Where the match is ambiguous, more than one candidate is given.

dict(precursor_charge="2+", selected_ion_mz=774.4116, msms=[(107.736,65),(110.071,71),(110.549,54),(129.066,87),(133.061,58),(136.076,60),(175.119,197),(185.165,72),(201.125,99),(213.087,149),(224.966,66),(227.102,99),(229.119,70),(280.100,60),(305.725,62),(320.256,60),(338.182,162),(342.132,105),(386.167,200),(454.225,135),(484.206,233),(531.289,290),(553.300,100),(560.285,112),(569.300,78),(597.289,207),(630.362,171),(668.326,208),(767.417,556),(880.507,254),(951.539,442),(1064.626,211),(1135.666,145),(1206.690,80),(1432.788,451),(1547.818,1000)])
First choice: DPEAALAIHVTPSAR
Confidence: low, 50%
Not ruled out: DPEAALALHVTPSAR (low, 50%)
Observed mass: 1546.809 Da
Annotated peaks (top candidate):
m/z 1547.82: parent+
m/z 767.42: y7+
m/z 1432.79: y14+
m/z 951.54: y9+
m/z 531.29: y5+
m/z 880.51: y8+
m/z 484.21: b5+
m/z 1064.63: y10+
m/z 668.33: b7+
m/z 597.29: b6+
m/z 175.12: y1+
m/z 630.36: y6+
m/z 338.18: int. HVT
m/z 213.09: b2+
m/z 1135.67: y11+
m/z 342.13: b3+
m/z 553.30: int. PEAALA
m/z 201.13: int. VT
m/z 227.10: int. PE
m/z 1206.69: y12+
m/z 110.07: imm H

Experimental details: Material from Pseudomonas aeruginosa BWHPSA046 was analysed. Experimental condition: strain: PAO1; material: total cell lysate; extract: streptavidin enrichment of desthiobiotin-clicked proteins. Digestion of the proteins employed trypsin. The experiment used Q Exactive Plus as its mass spectrometer. Multiply charged fragments may be listed at their singly charged m/z, since the data were charge-deconvoluted.